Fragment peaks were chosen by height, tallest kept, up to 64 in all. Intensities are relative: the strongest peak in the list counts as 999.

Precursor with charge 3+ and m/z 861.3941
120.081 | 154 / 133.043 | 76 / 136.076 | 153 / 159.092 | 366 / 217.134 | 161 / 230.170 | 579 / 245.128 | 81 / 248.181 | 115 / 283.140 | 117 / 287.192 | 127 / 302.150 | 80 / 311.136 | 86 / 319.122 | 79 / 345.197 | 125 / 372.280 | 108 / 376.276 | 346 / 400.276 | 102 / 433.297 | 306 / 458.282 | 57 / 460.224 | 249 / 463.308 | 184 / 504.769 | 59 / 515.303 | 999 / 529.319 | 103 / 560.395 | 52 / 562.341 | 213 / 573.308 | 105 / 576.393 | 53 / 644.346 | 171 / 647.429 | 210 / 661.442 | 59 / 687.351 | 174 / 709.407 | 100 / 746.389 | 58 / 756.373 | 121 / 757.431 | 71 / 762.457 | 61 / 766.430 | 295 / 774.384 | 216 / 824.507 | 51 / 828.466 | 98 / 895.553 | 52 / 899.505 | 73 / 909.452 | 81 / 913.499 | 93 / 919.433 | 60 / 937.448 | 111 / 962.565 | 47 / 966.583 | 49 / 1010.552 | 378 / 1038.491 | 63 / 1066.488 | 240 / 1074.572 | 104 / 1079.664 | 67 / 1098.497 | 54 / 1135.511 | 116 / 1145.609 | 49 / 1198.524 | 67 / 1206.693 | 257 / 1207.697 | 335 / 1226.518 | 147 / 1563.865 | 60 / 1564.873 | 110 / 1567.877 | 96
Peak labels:
m/z 230.170: cleaved tag
m/z 1010.552: y7
m/z 159.092: imm. W
m/z 376.276: y1
m/z 433.297: y2
m/z 766.430: y5
m/z 460.224: b2
m/z 1066.488: b7
m/z 774.384: b5
m/z 562.341: y3
m/z 687.351: b4
m/z 217.134: int. PF-CO
m/z 120.081: imm. F
m/z 136.076: imm. Y
m/z 1226.518: b8
m/z 345.197: b1
m/z 756.373: b5-H2O
m/z 937.448: b6
m/z 573.308: b3
m/z 709.407: y4
m/z 913.499: y6
m/z 909.452: a6
m/z 245.128: int. PF
m/z 302.150: int. PFG
m/z 133.043: imm. C(cam)
m/z 1198.524: a8
m/z 1038.491: a7
m/z 919.433: b6-H2O
m/z 746.389: a5
Candidate: [TMT6plex]-DDINSYEC[Carbamidomethyl]WC[Carbamidomethyl]PFGFEGK[TMT6plex]
Est. probability: 99%
Modified residues: a TMT 6/10/11-plex tag on the N-terminus, carbamidomethylation on C8, carbamidomethylation on C10 and a TMT 6/10/11-plex tag on K17; Monoisotopic mass: 2581.1659 Da; Share of listed intensity explained: 54%; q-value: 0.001; Protein match: Coagulation factor IX (F9, P00740); Position in protein: 110-126
Probably co-isolated: [TMT6plex]-GIDPFSLDALSK[TMT6plex], 2+, precursor 861.00. Ions: b2 400.276, y2 463.308, b3 515.303, y3 576.393, y4 647.429, y5 762.457, b8 1074.572, b9 1145.609, y9 1206.693

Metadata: The origin of the sample is Homo sapiens. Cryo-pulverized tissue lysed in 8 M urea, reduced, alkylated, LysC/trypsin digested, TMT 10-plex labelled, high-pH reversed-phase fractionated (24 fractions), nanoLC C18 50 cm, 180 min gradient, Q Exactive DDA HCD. Sample details: material: lung tissue; clinical group: never-smoker lung adenocarcinoma without EGFR or ALK alteration; extract: tryptic peptides, high-pH reversed-phase fraction, global proteome; fraction: 9. Proteolysis was carried out with trypsin. Fragmentation by HCD; spectra measured on Q Exactive.